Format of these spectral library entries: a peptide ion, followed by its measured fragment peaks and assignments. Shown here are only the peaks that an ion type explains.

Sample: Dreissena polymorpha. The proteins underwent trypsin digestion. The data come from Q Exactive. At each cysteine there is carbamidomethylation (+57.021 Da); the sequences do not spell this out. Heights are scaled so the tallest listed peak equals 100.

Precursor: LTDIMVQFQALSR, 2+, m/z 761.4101
#1 1308.6772/21 "y11 isotope"
#2 1307.6771/21 "y11"
#3 1192.6550/18 "y10"
#4 1079.5659/100 "y9"
#5 948.5255/93 "y8"
#6 849.4575/79 "y7"
#7 832.4378/14 "y7-NH3"
#8 721.4023/46 "y6"
#9 574.3357/14 "y5"
#10 461.2066/14 "int TDIM"
#11 446.2747/17 "y4"
#12 443.2505/10 "b4"
#13 415.2552/26 "a4"
#14 330.1661/73 "b3"
#15 312.1548/47 "b3-H2O"
#16 262.1504/15 "y2"
#17 229.1189/14 "int DI"
#18 217.0819/10 "int TD"
#19 215.1388/23 "b2"
#20 201.1234/38 "int LS"
#21 197.1286/16 "b2-H2O"
#22 187.1443/24 "a2"
#23 175.1191/32 "y1"
#24 120.0810/40 "imm(F)"
Est. probability: 99%

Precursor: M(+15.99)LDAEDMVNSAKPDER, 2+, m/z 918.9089
#1 1576.6924/26 "y14"
#2 1559.6646/6 "y14-NH3"
#3 1461.6541/22 "y13"
#4 1390.6257/19 "y12"
#5 1261.5796/36 "y11"
#6 1146.5569/33 "y10"
#7 1015.5163/30 "y9"
#8 916.4478/57 "y8"
#9 899.4215/8 "y8-NH3"
#10 886.9067/23 "parent-CH4SO^2"
#11 857.3736/7 "b8-CH4SO"
#12 802.4060/22 "y7"
#13 788.8445/5 "y14^2"
#14 758.2975/6 "b7-CH4SO"
#15 731.3342/10 "y13^2"
#16 715.3691/14 "y6"
#17 691.2615/16 "b6"
#18 644.3353/21 "y5"
#19 576.2352/8 "b5"
#20 516.2412/85 "y4"
#21 447.1945/12 "b4"
#22 419.1917/3 "y3"
#23 383.1924/8 "b4-CH4SO"
#24 376.1542/26 "b3"
#25 358.1430/5 "b3-H2O"
#26 316.1128/7 "int DAE"
#27 312.1534/11 "b3-CH4SO"
#28 304.1609/100 "y2"
#29 261.1263/34 "b2"
#30 233.1313/43 "a2"
#31 197.1281/9 "b2-CH4SO"
#32 175.1188/26 "y1"
Est. probability: 99%

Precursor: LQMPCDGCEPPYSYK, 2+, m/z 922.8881
#1 1603.6206/9 "y13"
#2 1472.5857/40 "y12"
#3 1375.5254/13 "y11"
#4 1215.5004/12 "y10"
#5 1100.4655/22 "y9"
#6 1043.4584/4 "y8"
#7 883.4061/4 "y7"
#8 865.4075/4 "y7-H2O"
#9 754.3759/96 "y6"
#10 736.7917/25 "y12^2"
#11 736.3643/11 "y6-H2O"
#12 719.2072/16 "int PCDGCE"
#13 657.3222/15 "y5"
#14 608.2712/3 "int PPYSY"
#15 504.1549/3 "int MPCD"
#16 445.2095/5 "int PPYS"
#17 430.1371/3 "int PCDG"
#18 397.2085/12 "y3"
#19 373.1909/3 "b3"
#20 373.1162/14 "int PCD"
#21 358.1782/4 "int PPY"
#22 310.1758/4 "y2"
#23 258.0910/11 "int PC"
#24 242.1496/100 "b2"
#25 230.0954/9 "int PC-CO"
#26 225.1232/20 "b2-NH3"
#27 214.1541/3 "a2"
#28 147.1131/11 "y1"
#29 136.0755/8 "imm(Y)"
#30 129.1023/13 "y1-H2O"
Est. probability: 99%